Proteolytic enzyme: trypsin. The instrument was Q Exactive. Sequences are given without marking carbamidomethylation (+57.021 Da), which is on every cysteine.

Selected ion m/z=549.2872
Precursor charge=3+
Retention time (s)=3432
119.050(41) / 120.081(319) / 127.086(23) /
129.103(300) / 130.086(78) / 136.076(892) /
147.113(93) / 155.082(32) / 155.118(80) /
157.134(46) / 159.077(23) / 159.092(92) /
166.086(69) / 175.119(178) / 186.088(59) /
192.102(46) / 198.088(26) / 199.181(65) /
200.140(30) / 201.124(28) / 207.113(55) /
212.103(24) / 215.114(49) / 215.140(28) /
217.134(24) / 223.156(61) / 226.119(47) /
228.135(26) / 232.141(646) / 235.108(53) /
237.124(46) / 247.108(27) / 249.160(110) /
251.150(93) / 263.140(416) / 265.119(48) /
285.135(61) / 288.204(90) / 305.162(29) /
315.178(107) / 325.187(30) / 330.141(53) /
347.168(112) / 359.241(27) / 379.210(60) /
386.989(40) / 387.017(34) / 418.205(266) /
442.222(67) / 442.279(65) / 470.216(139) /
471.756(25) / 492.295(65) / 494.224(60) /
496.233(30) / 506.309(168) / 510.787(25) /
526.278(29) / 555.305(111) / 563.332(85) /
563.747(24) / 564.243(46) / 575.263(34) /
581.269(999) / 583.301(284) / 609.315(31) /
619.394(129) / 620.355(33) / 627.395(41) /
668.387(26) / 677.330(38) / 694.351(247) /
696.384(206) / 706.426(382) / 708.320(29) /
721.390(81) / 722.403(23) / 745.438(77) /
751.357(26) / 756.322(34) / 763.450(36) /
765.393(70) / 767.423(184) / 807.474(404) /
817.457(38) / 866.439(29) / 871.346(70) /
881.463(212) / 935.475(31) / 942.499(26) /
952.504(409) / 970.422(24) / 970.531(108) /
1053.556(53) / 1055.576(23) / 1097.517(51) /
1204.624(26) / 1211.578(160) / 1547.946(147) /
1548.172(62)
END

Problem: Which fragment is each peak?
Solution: 120.081: immonium F | 136.076: immonium Y | 175.119: y1+ | 186.088: b3+ | 207.113: int(YA-CO) | 215.114: y2-NH3+ | 223.156: int(HI-CO) | 232.141: y2+ | 235.108: int(YA) | 251.150: int(HI) | 285.135: int(FH) | 330.141: y3-NH3+ | 347.168: y3+ | 418.205: y4+ | 442.222: a5+ | 470.216: b5+ | 555.305: a6+ | 564.243: y5-NH3+ | 581.269: y5+ | 583.301: b6+ | 668.387: a7+ | 677.330: y6-NH3+ | 694.351: y6+ | 696.384: b7+ | 765.393: y7+ | 767.423: b8+ | 881.463: b9+ | 935.475: b10-NH3+ | 952.504: b10+

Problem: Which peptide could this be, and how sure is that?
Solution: GGAFHILANALYADGR - 0.99
Probable second peptide in the scan: GAYTSLFAIR (2+), giving 288.204: y2+ | 359.241: y3+ | 506.309: y4+ | 619.394: y5+ | 706.426: y6+ | 807.474: y7+